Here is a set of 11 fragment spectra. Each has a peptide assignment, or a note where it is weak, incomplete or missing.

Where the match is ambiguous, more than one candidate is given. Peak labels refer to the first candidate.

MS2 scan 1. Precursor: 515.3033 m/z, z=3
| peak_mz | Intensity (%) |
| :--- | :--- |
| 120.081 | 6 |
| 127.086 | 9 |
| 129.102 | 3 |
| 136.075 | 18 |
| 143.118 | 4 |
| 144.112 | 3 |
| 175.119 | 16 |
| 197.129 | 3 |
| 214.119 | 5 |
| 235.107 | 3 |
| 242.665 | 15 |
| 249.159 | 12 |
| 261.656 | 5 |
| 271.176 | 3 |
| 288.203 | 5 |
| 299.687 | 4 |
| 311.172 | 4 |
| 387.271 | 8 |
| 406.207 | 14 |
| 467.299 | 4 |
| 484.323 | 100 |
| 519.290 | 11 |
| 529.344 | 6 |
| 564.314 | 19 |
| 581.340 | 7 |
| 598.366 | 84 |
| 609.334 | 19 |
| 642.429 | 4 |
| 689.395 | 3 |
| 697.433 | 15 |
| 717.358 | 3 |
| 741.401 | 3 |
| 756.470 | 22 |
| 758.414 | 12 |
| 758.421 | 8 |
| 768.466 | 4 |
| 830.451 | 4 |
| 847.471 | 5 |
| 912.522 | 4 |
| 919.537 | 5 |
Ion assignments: imm. Y 136.075 | y(1) 175.119 | int(PV) 197.129 | int(VN) 214.119 | b(2) 235.107 | y(4)++ 242.665 | y(2)-NH3 271.176 | y(2) 288.203 | y(5)++ 299.687 | int(VNP) 311.172 | y(3) 387.271 | b(3) 406.207 | y(4)-NH3 467.299 | y(4) 484.323 | b(4) 519.290 | y(5)-NH3 581.340 | y(5) 598.366 | b(6) 689.395 | y(6) 697.433 | b(7)-H2O 758.421 | y(7) 768.466 | b(8) 847.471 | y(9) 912.522
Assignment: YAK(+43.01)ILGSAVNPVLR - good
Mods: carbamylation on K3 | Elemental formula: C70H118N20O19 | Bonds covered: 12 of 13

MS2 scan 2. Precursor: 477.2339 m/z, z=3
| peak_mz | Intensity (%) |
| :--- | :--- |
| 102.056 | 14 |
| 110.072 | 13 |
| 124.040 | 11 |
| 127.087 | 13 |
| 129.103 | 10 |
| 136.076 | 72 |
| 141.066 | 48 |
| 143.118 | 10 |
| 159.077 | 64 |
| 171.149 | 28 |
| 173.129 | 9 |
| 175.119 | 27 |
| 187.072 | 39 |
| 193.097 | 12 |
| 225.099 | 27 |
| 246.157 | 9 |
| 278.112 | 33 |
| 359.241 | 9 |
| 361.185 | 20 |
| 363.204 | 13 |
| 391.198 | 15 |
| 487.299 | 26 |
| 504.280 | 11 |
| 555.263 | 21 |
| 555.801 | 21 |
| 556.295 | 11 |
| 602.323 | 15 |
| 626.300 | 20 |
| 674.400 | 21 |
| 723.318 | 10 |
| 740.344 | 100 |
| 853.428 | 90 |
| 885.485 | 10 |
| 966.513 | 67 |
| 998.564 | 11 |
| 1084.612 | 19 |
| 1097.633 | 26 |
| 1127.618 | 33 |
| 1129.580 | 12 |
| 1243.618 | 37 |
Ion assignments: imm. E 102.056 | imm. H 110.072 | imm. Y 136.076 | a(2) 159.077 | y(1) 175.119 | b(2) 187.072 | int(GGY) 278.112 | y(3) 361.185 | int(GGYL) 391.198 | int(YLIN) 504.280 | y(4) 555.263 | y(5) 626.300 | y(6)-NH3 723.318 | y(6) 740.344 | y(7) 853.428 | y(8) 966.513 | y(9) 1129.580 | y(11) 1243.618
Assignment: GEGGYLINAH(+57.02)GER - fair

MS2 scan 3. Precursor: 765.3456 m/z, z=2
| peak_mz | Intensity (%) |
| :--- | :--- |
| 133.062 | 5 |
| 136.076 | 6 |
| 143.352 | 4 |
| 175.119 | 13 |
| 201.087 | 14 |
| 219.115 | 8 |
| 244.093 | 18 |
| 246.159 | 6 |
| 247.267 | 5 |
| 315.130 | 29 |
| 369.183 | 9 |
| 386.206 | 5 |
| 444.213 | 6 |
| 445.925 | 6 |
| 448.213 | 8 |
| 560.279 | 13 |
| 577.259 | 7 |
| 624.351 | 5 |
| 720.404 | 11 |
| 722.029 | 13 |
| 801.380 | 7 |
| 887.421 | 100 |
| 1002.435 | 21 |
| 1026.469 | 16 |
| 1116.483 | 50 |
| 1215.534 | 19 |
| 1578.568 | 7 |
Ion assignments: y(1) 175.119 | int(EA) 201.087 | b(3) 244.093 | b(4) 315.130 | y(7)++ 444.213 | y(3) 448.213 | y(4) 577.259 | y(7) 887.421 | y(8) 1002.435 | y(9) 1116.483
Assignment: GGEAVNDPNVEE(+57.02)SR - fair

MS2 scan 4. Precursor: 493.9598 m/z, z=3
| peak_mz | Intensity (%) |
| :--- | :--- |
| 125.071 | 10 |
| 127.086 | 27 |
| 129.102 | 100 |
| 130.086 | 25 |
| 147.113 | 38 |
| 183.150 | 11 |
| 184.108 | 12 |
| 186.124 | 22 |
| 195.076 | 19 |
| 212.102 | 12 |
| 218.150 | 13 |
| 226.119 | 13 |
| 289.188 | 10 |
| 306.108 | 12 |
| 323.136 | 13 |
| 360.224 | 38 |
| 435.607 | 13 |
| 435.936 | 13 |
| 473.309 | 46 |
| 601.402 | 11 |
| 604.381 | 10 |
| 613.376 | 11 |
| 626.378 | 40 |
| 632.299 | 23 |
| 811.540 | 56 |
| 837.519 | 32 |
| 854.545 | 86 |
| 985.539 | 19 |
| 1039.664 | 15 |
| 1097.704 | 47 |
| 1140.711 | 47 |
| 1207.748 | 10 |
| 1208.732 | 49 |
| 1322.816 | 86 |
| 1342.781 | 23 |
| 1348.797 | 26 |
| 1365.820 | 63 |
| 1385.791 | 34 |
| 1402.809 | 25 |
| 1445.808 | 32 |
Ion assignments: y(1)-H2O 129.102 | y(1)-NH3 130.086 | y(1) 147.113 | a(2) 184.108 | b(2)-NH3 195.076 | b(2) 212.102 | y(2) 218.150 | int(PQ) 226.119 | y(3) 289.188 | b(3)-NH3 323.136 | y(4) 360.224 | y(5) 473.309 | y(6) 601.402 | y(12)-NH3++ 626.378 | y(8) 811.540 | y(10) 1039.664 | y(11) 1140.711 | y(13)-NH3 1348.797 | y(13) 1365.820
Assignment: NPQTGK(+43.01)PIKIAAAK - tentative / NPQTGKPIK(+43.01)IAAAK - speculative

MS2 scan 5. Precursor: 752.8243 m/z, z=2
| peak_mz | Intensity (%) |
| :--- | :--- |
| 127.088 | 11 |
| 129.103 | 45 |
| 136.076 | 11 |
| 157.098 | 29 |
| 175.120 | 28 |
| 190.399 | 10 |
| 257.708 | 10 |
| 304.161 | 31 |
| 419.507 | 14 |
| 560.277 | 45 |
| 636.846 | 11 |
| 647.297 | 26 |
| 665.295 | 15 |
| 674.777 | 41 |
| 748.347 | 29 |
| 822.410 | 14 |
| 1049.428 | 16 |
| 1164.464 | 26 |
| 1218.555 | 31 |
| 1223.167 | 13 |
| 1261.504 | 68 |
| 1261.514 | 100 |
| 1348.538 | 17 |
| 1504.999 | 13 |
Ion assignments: a(2) 129.103 | b(2) 157.098 | y(1) 175.120 | y(2) 304.161 | y(5) 647.297 | y(11)++ 674.777 | y(6) 748.347 | y(8) 1049.428 | y(9) 1164.464 | y(10) 1261.514 | y(11) 1348.538
Assignment: GVSPDD(+57.02)ETVEDER - tentative / GVSPDDE(+57.02)TVEDER - speculative

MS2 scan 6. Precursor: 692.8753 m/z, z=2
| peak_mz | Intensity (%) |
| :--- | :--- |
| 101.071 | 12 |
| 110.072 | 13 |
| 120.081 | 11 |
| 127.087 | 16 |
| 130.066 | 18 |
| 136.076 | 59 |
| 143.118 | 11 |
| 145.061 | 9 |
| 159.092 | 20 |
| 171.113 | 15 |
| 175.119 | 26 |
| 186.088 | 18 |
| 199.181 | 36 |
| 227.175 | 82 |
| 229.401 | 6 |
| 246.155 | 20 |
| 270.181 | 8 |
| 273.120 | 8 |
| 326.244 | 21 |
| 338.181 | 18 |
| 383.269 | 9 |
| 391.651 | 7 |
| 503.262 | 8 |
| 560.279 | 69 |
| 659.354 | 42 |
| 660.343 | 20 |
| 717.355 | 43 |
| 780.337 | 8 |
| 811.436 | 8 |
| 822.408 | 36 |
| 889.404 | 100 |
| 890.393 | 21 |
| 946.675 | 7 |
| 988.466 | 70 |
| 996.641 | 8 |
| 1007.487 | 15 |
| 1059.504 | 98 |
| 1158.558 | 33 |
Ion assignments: int(VA-CO) 143.118 | int(GS) 145.061 | int(VA) 171.113 | y(1) 175.119 | a(2) 199.181 | b(2) 227.175 | int(VAV) 270.181 | y(2)-NH3 273.120 | b(3) 326.244 | y(6) 660.343 | y(7) 717.355 | y(8) 889.404 | y(9) 988.466 | y(10) 1059.504 | y(11) 1158.558
Assignment: ILVAVD(+57.02)GSPVSDR - fair

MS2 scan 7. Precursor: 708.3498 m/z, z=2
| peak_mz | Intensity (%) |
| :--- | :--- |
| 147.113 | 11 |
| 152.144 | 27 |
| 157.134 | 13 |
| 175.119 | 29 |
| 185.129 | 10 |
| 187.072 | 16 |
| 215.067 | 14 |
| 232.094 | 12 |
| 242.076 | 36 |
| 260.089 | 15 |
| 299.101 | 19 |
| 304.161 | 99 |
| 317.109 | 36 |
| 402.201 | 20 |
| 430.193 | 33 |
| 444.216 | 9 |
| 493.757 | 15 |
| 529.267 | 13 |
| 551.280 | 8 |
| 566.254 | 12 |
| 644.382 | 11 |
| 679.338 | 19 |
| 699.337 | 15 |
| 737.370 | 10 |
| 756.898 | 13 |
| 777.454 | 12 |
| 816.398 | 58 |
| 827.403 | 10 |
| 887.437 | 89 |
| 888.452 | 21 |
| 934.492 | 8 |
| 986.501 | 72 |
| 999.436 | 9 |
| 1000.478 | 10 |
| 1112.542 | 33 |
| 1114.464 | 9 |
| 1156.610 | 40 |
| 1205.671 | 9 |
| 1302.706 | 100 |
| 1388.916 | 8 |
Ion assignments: y(1) 175.119 | a(2) 232.094 | b(2)-H2O 242.076 | b(2) 260.089 | b(3)-H2O 299.101 | y(2) 304.161 | b(3) 317.109 | a(4) 402.201 | b(4) 430.193 | y(7)++ 444.216 | y(8)++ 493.757 | b(5) 529.267 | y(4) 566.254 | y(5) 679.338 | precursor-H2O++ 699.337 | b(7) 737.370 | y(6) 816.398 | y(7) 887.437 | y(8) 986.501 | b(10) 1112.542 | y(10) 1156.610
Assignment: D(+57.02)SGIVAHLFDER - tentative / (+57.02)-DSGIVAHLFDER - speculative

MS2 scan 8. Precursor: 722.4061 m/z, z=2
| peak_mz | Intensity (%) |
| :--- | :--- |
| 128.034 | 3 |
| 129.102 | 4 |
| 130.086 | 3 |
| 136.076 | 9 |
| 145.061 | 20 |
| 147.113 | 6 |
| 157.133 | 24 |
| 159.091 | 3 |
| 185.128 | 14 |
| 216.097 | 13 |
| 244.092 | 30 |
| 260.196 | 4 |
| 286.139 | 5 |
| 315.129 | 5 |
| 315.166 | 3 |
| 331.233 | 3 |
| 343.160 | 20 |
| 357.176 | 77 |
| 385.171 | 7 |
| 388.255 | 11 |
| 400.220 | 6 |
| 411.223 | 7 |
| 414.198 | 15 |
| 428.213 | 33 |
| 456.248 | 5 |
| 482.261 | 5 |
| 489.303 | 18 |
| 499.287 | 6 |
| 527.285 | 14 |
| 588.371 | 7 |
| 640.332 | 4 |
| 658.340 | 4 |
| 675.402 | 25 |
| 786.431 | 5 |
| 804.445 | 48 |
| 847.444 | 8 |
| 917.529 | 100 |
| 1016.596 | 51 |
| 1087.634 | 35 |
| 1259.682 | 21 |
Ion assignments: y(1)-H2O 129.102 | y(1)-NH3 130.086 | y(1) 147.113 | a(2) 157.133 | b(2) 185.128 | int(D(+57.02)A-CO) 216.097 | int(D(+57.02)A) 244.092 | y(2) 260.196 | int(LD(+57.02)) 286.139 | y(3) 331.233 | int(D(+57.02)AV) 343.160 | b(3) 357.176 | y(4) 388.255 | a(4) 400.220 | b(4) 428.213 | int(LD(+57.02)AV) 456.248 | y(5) 489.303 | a(5) 499.287 | b(5) 527.285 | y(6) 588.371 | y(7) 675.402 | y(8)-H2O 786.431 | y(8) 804.445 | y(9) 917.529 | y(10) 1016.596 | y(11) 1087.634 | y(12) 1259.682
Assignment: ALD(+57.02)AVIESVTGALK - good
Mods: carbamidomethylation on D3 | Elemental formula: C63H110N16O22 | Bonds covered: 12 of 13

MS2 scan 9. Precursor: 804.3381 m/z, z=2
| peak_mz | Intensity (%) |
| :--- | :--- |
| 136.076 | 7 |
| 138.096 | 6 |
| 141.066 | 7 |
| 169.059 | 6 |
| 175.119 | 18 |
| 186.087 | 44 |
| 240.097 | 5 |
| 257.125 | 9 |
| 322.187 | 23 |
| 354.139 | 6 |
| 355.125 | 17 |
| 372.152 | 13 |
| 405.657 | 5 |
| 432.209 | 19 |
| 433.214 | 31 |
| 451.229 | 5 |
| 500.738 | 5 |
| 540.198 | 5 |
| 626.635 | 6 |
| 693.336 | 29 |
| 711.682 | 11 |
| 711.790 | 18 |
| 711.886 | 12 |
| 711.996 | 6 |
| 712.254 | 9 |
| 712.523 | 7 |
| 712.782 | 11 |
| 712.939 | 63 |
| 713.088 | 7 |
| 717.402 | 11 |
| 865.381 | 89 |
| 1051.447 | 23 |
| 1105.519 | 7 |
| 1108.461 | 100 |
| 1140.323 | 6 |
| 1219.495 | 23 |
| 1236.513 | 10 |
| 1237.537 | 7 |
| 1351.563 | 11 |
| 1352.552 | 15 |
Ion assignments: b(2)-NH3 169.059 | y(1) 175.119 | b(2) 186.087 | b(3)-NH3 240.097 | b(3) 257.125 | y(2) 322.187 | b(4)-H2O 354.139 | b(4)-NH3 355.125 | b(4) 372.152 | y(3)-H2O 433.214 | y(3) 451.229 | b(6)-NH3 540.198 | y(5) 693.336 | y(12)++ 711.790 | y(7) 865.381 | y(8) 1051.447 | y(9) 1108.461 | y(10)-NH3 1219.495 | y(10) 1236.513 | y(11) 1351.563
Assignment: ANADQGE(+57.02)GDQNEFR - fair

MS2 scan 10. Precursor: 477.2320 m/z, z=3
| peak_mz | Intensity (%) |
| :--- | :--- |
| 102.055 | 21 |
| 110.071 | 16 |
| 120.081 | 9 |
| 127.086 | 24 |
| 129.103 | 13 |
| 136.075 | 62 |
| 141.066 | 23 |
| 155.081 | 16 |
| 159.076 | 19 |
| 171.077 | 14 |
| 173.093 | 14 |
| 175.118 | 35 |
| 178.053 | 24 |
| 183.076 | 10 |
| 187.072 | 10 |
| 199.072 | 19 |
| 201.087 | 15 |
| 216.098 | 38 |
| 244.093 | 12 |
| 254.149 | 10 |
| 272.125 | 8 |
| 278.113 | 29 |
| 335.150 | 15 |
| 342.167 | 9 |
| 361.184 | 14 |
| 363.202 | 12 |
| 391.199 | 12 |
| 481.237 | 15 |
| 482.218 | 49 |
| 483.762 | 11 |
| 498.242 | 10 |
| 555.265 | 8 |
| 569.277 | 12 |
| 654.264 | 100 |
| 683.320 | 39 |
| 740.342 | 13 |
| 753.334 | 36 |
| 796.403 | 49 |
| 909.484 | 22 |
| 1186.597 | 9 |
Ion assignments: none
Assignment: unknown

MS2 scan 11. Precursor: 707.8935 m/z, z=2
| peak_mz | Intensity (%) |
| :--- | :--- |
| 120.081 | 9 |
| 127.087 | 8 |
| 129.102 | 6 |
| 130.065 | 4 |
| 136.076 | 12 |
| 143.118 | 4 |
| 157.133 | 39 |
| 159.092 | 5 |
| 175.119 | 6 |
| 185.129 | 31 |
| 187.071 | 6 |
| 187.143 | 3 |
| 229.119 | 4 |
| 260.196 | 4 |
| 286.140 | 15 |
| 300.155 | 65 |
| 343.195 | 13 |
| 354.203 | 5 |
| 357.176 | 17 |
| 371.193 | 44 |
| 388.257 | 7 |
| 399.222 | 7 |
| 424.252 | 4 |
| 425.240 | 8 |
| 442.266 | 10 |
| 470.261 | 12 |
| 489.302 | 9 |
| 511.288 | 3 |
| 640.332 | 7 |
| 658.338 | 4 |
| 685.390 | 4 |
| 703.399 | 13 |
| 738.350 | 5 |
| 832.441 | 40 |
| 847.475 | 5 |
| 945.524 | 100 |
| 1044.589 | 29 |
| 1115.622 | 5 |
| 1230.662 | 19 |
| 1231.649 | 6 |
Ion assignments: y(1)-H2O 129.102 | a(2) 157.133 | b(2) 185.129 | int(DA) 187.071 | int(LD) 229.119 | y(2) 260.196 | int(DAV) 286.140 | b(3) 300.155 | y(7)-H2O++ 343.195 | b(4) 371.193 | y(4) 388.257 | int(LDAV) 399.222 | a(5) 442.266 | b(5) 470.261 | y(5) 489.302 | y(7)-H2O 685.390 | y(7) 703.399 | y(8) 832.441 | y(9) 945.524 | y(10) 1044.589 | y(11) 1115.622 | y(12) 1230.662
Assignment: ALDAVIES(+27.99)VTGALK - good
Mods: formylation on S8 | Elemental formula: C62H107N15O22 | Bonds covered: 9 of 13

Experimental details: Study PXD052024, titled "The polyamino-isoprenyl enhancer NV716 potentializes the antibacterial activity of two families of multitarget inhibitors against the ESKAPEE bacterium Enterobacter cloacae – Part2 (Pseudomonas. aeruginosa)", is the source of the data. Biological source: Pseudomonas aeruginosa BWHPSA046. The enzyme used for digestion was trypsin. The measurements were made on Q Exactive Plus. The peak lists were processed by MaxQuant, which moves fragments of known charge to their 1+ m/z.